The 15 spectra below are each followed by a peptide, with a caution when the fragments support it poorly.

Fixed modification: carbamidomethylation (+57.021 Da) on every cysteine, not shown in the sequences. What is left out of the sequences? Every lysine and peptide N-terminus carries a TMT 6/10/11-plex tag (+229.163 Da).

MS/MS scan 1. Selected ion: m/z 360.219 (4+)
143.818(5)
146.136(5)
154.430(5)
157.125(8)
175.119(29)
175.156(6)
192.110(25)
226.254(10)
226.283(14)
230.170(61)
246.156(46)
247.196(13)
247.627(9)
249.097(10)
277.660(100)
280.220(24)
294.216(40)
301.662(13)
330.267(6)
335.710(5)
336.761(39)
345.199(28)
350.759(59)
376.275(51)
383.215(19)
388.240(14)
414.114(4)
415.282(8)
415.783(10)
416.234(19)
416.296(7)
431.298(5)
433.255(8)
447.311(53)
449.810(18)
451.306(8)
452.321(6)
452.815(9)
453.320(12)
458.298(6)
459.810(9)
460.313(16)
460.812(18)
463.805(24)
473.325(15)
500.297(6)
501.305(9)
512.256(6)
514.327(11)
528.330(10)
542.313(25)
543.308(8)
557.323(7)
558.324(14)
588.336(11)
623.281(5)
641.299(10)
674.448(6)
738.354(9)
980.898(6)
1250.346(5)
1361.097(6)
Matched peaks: [(175.119, "y1"), (192.110, "y3²⁺"), (230.170, "tag ion"), (246.156, "y2"), (247.627, "y4-H2O²⁺"), (294.216, "b1²⁺"), (350.759, "b2²⁺"), (383.215, "y3"), (463.805, "b4²⁺"), (512.256, "y4"), (528.330, "b5²⁺"), (623.281, "y5-H2O"), (641.299, "y5"), (738.354, "y6")]
Sequence: KLPEEHAR
Probability correct: 99%
Modifications: only the fixed ones

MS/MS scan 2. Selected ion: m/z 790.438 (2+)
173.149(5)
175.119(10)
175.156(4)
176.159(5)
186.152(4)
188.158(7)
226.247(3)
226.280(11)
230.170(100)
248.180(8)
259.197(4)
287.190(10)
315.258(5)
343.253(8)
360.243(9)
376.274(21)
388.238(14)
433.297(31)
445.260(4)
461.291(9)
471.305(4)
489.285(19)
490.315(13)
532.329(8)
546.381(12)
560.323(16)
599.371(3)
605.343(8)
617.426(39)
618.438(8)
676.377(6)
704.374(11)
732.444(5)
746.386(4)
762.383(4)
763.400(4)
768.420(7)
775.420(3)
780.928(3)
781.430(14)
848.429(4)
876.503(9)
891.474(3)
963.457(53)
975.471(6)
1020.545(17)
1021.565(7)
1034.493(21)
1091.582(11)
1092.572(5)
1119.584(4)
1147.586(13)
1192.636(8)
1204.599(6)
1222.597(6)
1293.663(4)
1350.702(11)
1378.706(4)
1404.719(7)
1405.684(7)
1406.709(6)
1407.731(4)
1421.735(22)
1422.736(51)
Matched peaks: [(230.170, "tag ion"), (259.197, "a1"), (287.190, "b1"), (360.243, "a2"), (376.274, "y1"), (388.238, "b2"), (433.297, "y2"), (461.291, "a3"), (489.285, "b3"), (532.329, "a4"), (546.381, "y3"), (560.323, "b4"), (676.377, "a6"), (704.374, "b6"), (732.444, "y5"), (781.430, "p-H2O²⁺"), (848.429, "b8"), (876.503, "y7"), (963.457, "b9"), (1020.545, "y9"), (1034.493, "b10"), (1091.582, "y10"), (1119.584, "a11"), (1147.586, "b11"), (1192.636, "y11"), (1204.599, "b12")]
Sequence: GTTAGSSGDALGK
Probability correct: 99%
Modifications: only the fixed ones
Organism: Homo sapiens

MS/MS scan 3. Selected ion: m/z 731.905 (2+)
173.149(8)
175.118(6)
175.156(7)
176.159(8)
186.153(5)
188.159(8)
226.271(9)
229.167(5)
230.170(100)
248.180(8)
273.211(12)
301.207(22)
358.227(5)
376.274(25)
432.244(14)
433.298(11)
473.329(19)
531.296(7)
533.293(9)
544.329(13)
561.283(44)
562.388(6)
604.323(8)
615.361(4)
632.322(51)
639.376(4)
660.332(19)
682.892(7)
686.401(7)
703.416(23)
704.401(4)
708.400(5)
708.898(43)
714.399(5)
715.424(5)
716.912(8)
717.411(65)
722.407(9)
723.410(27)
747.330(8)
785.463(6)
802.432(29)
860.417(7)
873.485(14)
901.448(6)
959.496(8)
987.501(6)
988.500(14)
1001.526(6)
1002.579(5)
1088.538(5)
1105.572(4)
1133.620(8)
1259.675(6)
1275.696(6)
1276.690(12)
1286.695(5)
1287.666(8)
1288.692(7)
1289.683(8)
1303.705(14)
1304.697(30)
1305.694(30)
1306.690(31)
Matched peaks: [(230.170, "tag ion"), (358.227, "b1"), (376.274, "y1"), (717.411, "y5-NH3"), (901.448, "b7"), (1088.538, "y9-NH3"), (1105.572, "y9")]
Sequence: QGGWAGDSVK
Probability correct: 55%

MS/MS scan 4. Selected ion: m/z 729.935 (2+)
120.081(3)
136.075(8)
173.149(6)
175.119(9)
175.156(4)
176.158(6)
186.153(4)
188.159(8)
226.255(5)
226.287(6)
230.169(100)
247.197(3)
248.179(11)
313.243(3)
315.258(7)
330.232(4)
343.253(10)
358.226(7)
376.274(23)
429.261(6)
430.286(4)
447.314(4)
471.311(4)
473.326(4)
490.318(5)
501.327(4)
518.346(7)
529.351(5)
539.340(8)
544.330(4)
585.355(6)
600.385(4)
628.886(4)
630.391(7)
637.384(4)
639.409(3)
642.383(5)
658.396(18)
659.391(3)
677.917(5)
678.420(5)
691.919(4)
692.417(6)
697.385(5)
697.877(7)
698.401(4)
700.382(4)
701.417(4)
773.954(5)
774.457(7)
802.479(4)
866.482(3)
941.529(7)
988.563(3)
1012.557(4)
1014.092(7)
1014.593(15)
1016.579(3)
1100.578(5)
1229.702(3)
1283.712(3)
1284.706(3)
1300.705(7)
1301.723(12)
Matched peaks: [(230.169, "tag ion"), (315.258, "a1"), (343.253, "b1"), (376.274, "y1"), (430.286, "y2-NH3"), (447.314, "y2"), (471.311, "b2"), (501.327, "y3-NH3"), (518.346, "y3"), (585.355, "b3"), (941.529, "b6"), (988.563, "y7"), (1012.557, "b7")]
Sequence: LQNLQDAAK
Probability correct: 99%
Modifications: only the fixed ones
Organism: Homo sapiens

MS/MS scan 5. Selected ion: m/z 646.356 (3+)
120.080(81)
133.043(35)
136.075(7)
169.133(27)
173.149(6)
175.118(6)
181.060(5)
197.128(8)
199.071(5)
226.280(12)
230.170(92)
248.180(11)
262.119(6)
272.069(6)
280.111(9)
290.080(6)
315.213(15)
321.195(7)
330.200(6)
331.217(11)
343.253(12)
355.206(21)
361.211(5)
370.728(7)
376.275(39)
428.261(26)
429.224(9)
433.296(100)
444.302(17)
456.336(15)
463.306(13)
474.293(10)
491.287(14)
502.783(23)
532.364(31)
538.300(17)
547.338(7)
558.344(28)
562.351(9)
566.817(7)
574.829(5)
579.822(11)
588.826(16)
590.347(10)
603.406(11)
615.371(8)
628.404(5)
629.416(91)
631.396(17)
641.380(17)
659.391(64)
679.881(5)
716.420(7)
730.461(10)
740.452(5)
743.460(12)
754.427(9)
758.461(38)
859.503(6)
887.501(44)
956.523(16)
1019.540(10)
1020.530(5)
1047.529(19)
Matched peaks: [(120.080, "immonium F"), (133.043, "immonium C(cam)"), (169.133, "PV-CO internal"), (197.128, "PV internal"), (230.170, "tag ion"), (262.119, "FN internal"), (272.069, "EC-H2O internal"), (290.080, "EC internal"), (315.213, "y4²⁺"), (331.217, "b1"), (376.275, "y1"), (433.296, "y2"), (444.302, "b2"), (532.364, "y3"), (558.344, "b3"), (629.416, "y4"), (631.396, "a4"), (641.380, "b4-H2O"), (659.391, "b4"), (730.461, "a5"), (740.452, "b5-H2O"), (743.460, "y5"), (758.461, "b5"), (859.503, "a6"), (887.501, "b6"), (1019.540, "a7"), (1047.529, "b7")]
Sequence: TLNTVECFNPVGK
Probability correct: 99%
Modifications: only the fixed ones
Organism: Homo sapiens

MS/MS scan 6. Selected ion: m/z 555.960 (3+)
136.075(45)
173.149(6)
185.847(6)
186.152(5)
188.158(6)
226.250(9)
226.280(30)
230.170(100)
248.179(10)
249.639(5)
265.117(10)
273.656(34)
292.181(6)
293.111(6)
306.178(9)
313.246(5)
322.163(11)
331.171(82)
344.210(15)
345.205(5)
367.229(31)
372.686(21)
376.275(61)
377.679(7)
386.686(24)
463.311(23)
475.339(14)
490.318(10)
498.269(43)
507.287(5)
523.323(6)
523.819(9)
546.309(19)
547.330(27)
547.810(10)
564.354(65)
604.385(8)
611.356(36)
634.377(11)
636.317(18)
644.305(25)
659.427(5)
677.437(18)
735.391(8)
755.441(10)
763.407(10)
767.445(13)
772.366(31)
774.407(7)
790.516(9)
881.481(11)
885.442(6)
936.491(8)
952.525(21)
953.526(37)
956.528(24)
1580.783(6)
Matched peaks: [(136.075, "immonium Y"), (230.170, "tag ion"), (249.639, "b2²⁺"), (306.178, "b3²⁺"), (367.229, "b1"), (376.275, "y1"), (490.318, "y2"), (498.269, "b2"), (547.330, "y3"), (611.356, "b3"), (634.377, "y4"), (763.407, "y5"), (774.407, "b4"), (885.442, "b5-H2O")]
Sequence: HMIYEESGNK
Probability correct: 99%
Modifications: only the fixed ones
Organism: Homo sapiens

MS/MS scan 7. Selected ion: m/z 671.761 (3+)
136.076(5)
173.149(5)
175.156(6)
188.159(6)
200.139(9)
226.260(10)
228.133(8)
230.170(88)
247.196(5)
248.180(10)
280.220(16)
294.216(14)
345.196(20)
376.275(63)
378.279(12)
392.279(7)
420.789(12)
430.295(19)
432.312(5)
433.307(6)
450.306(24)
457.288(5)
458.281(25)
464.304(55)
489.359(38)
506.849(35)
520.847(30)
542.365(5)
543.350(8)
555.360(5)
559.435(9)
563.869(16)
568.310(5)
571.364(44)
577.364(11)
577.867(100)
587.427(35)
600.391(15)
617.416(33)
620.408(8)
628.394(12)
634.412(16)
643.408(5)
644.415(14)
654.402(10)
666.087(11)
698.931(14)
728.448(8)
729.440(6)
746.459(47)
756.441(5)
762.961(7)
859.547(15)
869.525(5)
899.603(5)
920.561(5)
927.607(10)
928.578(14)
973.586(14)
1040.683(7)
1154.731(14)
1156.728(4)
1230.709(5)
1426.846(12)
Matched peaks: [(200.139, "LN-CO internal"), (228.133, "LN internal"), (230.170, "tag ion"), (294.216, "b1²⁺"), (376.275, "y1"), (392.279, "b3²⁺"), (420.789, "b4²⁺"), (464.304, "b5²⁺"), (489.359, "y2"), (520.847, "b6²⁺"), (559.435, "a1"), (568.310, "PVGSLN internal"), (577.867, "b7²⁺"), (587.427, "b1"), (600.391, "y3-NH3"), (617.416, "y3"), (634.412, "b8²⁺"), (666.087, "p-NH3³⁺"), (698.931, "b9²⁺"), (728.448, "y4-H2O"), (729.440, "y4-NH3"), (746.459, "y4"), (762.961, "b10²⁺"), (859.547, "y5"), (899.603, "a5"), (927.607, "b5"), (973.586, "y6"), (1040.683, "b6"), (1154.731, "b7"), (1426.846, "y11")]
Sequence: KPVGSLNIEQLK
Probability correct: 99%
Modifications: only the fixed ones
Organism: Homo sapiens

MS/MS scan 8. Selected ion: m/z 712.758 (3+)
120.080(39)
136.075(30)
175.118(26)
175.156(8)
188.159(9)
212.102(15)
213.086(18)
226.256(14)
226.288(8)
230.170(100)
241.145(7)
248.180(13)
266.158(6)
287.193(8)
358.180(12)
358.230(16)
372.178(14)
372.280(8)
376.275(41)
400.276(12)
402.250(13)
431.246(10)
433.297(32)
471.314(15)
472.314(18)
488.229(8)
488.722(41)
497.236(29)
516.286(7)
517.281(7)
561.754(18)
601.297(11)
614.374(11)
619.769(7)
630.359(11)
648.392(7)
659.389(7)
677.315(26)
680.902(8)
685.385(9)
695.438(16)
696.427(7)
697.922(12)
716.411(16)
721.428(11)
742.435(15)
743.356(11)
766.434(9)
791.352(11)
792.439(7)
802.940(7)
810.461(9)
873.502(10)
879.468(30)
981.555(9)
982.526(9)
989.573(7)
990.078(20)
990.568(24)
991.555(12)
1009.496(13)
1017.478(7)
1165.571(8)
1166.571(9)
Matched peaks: [(136.075, "immonium Y"), (230.170, "tag ion"), (287.193, "b1"), (372.280, "a2"), (376.275, "y1"), (400.276, "b2"), (433.297, "y2"), (695.438, "y4"), (697.922, "y8²⁺"), (721.428, "b9²⁺"), (742.435, "b5"), (792.439, "y5-H2O"), (802.940, "b10²⁺"), (810.461, "y5")]
Sequence: GILNDNIKDYVGK
Probability correct: 99%
Modifications: only the fixed ones
Organism: Homo sapiens

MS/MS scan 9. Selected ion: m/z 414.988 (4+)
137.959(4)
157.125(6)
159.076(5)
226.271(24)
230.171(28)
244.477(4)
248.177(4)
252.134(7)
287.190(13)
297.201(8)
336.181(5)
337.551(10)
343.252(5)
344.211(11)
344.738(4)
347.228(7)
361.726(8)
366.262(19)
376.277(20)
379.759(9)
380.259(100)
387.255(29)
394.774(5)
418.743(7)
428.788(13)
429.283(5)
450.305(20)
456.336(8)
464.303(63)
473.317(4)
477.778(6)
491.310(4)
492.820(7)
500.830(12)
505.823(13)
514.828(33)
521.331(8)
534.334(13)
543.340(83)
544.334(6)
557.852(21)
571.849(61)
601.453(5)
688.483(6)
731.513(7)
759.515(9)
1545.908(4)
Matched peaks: [(230.171, "tag ion"), (297.201, "b3²⁺"), (343.252, "b1"), (361.726, "b4²⁺"), (376.277, "y1"), (418.743, "b5²⁺"), (456.336, "b2"), (491.310, "y2")]
Sequence: ILHENTQTDK
Probability correct: 90%
Modifications: only the fixed ones
Organism: Homo sapiens

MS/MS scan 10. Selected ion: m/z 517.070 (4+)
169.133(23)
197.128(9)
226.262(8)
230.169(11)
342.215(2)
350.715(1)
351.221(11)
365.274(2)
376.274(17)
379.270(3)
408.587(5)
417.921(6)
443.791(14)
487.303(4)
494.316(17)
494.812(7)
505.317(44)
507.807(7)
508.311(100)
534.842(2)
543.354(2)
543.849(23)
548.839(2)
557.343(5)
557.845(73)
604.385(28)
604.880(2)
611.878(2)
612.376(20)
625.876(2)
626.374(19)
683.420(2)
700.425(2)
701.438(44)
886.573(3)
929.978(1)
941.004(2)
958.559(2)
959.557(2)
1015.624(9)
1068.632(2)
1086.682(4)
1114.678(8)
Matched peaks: [(169.133, "PV-CO internal"), (197.128, "PV internal"), (230.169, "tag ion"), (342.215, "y4-H2O²⁺"), (351.221, "y4²⁺"), (376.274, "y1"), (379.270, "b3²⁺"), (417.921, "b7³⁺"), (443.791, "b4²⁺"), (487.303, "y2-H2O"), (505.317, "y2"), (508.311, "b5²⁺"), (548.839, "b6-H2O²⁺"), (557.845, "b6²⁺"), (604.385, "y3"), (626.374, "b7²⁺"), (701.438, "y4"), (886.573, "b4"), (1015.624, "b5"), (1086.682, "a6"), (1114.678, "b6")]
Sequence: GKIEEVHLPVEK
Probability correct: 99%
Modifications: only the fixed ones
Organism: Homo sapiens

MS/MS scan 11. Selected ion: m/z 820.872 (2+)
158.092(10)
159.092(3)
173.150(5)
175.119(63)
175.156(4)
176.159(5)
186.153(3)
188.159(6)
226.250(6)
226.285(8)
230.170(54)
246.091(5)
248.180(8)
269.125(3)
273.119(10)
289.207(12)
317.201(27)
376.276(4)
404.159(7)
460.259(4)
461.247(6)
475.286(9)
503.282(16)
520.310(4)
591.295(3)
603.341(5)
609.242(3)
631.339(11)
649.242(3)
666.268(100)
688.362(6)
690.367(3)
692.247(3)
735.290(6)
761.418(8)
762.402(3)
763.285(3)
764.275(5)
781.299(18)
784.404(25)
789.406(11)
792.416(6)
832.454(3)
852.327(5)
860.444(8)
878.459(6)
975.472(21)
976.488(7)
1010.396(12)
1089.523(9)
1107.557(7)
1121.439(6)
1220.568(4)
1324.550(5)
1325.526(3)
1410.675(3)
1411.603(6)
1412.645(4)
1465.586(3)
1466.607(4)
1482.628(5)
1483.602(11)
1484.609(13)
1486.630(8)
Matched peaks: [(158.092, "y1-NH3"), (159.092, "immonium W"), (175.119, "y1"), (230.170, "tag ion"), (246.091, "GGM internal"), (273.119, "y2-NH3"), (289.207, "a1"), (317.201, "b1"), (404.159, "y3-NH3"), (475.286, "a2"), (503.282, "b2"), (603.341, "a3"), (609.242, "y5"), (631.339, "b3"), (649.242, "y6-NH3"), (666.268, "y6"), (688.362, "b4"), (761.418, "a5"), (763.285, "y7-H2O"), (764.275, "y7-NH3"), (781.299, "y7"), (789.406, "b5"), (832.454, "a6"), (852.327, "y8"), (860.444, "b6"), (975.472, "b7"), (1010.396, "y10"), (1089.523, "b9"), (1121.439, "y11-NH3"), (1220.568, "b10"), (1324.550, "y12"), (1466.607, "b12")]
Sequence: SWQGTADGGMMDR
Probability correct: 99%
Modifications: only the fixed ones
Organism: Homo sapiens

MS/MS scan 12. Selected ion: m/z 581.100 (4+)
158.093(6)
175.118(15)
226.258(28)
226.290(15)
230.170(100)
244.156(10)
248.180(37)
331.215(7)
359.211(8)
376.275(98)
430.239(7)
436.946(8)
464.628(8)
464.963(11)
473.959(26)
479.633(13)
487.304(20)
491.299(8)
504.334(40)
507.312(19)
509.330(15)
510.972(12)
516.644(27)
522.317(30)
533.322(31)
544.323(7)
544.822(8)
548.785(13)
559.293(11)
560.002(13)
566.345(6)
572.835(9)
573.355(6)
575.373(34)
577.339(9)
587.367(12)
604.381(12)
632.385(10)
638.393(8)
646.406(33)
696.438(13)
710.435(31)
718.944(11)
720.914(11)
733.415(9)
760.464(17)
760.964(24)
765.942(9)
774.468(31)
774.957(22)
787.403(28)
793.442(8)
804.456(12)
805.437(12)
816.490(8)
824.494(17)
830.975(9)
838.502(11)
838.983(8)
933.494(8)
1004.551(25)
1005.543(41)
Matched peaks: [(230.170, "tag ion"), (244.156, "y2-NH3²⁺"), (376.275, "y1"), (473.959, "b10³⁺"), (487.304, "y2-NH3"), (504.334, "y2"), (516.644, "b11³⁺"), (575.373, "y3"), (587.367, "b8-NH3²⁺"), (646.406, "y4"), (710.435, "b10²⁺"), (765.942, "b11-NH3²⁺"), (774.468, "y5"), (838.502, "b12²⁺")]
Sequence: RVIERPPLTQQQAAQK
Probability correct: 90%
Modifications: only the fixed ones
Organism: Homo sapiens

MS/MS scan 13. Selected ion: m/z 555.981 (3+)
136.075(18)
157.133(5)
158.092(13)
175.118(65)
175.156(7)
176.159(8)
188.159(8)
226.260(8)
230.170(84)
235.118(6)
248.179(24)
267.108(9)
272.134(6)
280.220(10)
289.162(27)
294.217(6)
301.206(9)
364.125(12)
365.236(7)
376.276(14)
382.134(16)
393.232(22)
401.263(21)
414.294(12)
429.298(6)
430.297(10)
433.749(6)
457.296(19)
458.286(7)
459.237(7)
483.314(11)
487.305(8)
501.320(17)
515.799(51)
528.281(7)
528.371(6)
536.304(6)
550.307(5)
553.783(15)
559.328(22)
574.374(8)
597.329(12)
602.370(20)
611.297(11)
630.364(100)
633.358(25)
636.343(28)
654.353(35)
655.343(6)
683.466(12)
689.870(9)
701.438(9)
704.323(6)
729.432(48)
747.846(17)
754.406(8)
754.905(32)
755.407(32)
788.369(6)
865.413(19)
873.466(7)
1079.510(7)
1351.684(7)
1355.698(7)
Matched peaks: [(136.075, "immonium Y"), (158.092, "y1-NH3"), (175.118, "y1"), (230.170, "tag ion"), (294.217, "b1²⁺"), (401.263, "b3²⁺"), (458.286, "b4²⁺"), (515.799, "b5²⁺"), (550.307, "p-NH3³⁺"), (597.329, "b6²⁺"), (636.343, "y5"), (654.353, "b7²⁺"), (689.870, "b8²⁺"), (865.413, "y7"), (1079.510, "y9")]
Sequence: KVDNDYNALR
Probability correct: 99%
Modifications: only the fixed ones
Organism: Homo sapiens

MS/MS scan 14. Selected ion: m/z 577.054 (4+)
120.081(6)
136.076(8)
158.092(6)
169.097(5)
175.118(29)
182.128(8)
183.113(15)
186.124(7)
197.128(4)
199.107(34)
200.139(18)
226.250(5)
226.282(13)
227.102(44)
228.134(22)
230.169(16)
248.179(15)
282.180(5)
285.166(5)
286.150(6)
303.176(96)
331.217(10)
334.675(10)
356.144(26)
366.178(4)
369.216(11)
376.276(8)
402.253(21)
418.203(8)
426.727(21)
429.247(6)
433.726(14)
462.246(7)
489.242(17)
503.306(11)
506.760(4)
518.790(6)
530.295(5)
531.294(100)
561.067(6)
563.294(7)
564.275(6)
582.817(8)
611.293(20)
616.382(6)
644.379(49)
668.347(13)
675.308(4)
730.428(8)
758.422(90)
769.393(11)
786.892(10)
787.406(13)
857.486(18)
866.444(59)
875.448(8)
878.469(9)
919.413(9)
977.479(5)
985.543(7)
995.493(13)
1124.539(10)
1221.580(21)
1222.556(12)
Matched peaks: [(158.092, "y1-NH3"), (175.118, "y1"), (197.128, "VP internal"), (199.107, "PT internal"), (200.139, "LN-CO internal"), (227.102, "PE internal"), (228.134, "LN internal"), (230.169, "tag ion"), (285.166, "y2-H2O"), (286.150, "y2-NH3"), (303.176, "y2"), (331.217, "b1"), (334.675, "y5²⁺"), (356.144, "PEE internal"), (366.178, "HLD internal"), (402.253, "b2"), (418.203, "y3"), (433.726, "y7²⁺"), (489.242, "y8-H2O²⁺"), (503.306, "a3"), (531.294, "b3"), (564.275, "PTHLD internal"), (611.293, "y10²⁺"), (616.382, "a4"), (644.379, "b4"), (668.347, "y5"), (730.428, "a5"), (758.422, "b5"), (769.393, "y6"), (857.486, "b6"), (866.444, "y7"), (977.479, "y8-H2O"), (985.543, "b7"), (995.493, "y8"), (1124.539, "y9"), (1221.580, "y10")]
Sequence: TAELNVQVPEEPTHLDQR
Probability correct: 99%
Modifications: only the fixed ones
Organism: Homo sapiens

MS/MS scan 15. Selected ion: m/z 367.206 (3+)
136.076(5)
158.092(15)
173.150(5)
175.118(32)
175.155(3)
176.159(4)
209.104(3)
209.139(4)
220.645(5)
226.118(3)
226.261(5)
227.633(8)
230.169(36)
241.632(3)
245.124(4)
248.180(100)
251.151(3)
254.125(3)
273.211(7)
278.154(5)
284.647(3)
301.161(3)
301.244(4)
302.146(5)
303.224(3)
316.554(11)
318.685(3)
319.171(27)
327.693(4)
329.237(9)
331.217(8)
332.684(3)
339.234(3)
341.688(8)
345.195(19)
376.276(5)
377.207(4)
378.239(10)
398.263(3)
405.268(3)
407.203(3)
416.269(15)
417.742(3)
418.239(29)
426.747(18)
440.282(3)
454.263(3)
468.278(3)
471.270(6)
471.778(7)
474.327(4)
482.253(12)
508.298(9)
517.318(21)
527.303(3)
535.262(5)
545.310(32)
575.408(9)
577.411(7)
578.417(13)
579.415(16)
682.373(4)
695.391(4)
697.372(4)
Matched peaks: [(158.092, "y1-NH3"), (175.118, "y1"), (230.169, "tag ion"), (245.124, "y2-NH3"), (278.154, "y5²⁺"), (301.161, "y3-H2O"), (301.244, "a1"), (302.146, "y3-NH3"), (319.171, "y3"), (329.237, "b1"), (332.684, "b4-H2O²⁺"), (341.688, "b4²⁺"), (398.263, "b2-H2O"), (416.269, "b2"), (418.239, "y4"), (517.318, "a3"), (527.303, "b3-H2O"), (545.310, "b3"), (682.373, "b4")]
Sequence: VSEHVGSR
Probability correct: 99%
Modifications: only the fixed ones

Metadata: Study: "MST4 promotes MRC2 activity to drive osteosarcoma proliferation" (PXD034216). Sampled organism(s): Homo sapiens. The study examines how the kinase MST4 drives osteosarcoma cell proliferation. SaOS-2 osteosarcoma cells overexpressing MST4 were compared with empty-vector control cells (three dish replicates each) by TMT-labelled quantitative proteomics, with follow-up PRM validation and siRNA knockdown of candidate proteins. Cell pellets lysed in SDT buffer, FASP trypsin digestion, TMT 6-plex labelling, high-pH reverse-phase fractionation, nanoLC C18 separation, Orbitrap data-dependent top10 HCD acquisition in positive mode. Sample conditions: strain: SaOS-2; material: osteosarcoma cells; tmt mix: MST4 overexpression and empty vector control, three replicates each. The peptides result from digestion with trypsin. Instrument: Orbitrap Fusion (fragmentation by HCD).